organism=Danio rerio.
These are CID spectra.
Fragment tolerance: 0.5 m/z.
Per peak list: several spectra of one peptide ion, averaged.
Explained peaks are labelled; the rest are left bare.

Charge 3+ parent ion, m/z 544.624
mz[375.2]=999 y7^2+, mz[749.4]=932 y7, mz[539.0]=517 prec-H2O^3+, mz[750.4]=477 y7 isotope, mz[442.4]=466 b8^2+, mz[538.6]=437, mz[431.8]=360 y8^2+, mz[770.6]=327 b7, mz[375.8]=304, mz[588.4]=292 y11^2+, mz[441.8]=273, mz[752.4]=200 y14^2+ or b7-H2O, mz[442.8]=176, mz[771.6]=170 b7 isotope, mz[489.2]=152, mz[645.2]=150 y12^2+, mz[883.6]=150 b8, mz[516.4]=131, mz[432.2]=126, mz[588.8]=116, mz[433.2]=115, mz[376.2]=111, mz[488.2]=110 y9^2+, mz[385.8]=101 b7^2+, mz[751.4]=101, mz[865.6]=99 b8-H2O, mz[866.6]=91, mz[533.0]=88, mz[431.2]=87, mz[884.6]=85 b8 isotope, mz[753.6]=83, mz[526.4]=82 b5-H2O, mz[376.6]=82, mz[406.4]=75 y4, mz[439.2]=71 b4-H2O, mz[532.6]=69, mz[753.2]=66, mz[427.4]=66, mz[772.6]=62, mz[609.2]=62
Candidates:
1. EDVLSLLLPVM(ox)GDSK (firm)
PTMs: oxidation on M11
Chemical formula: C71H122N16O25S
Bond coverage: 6 of 14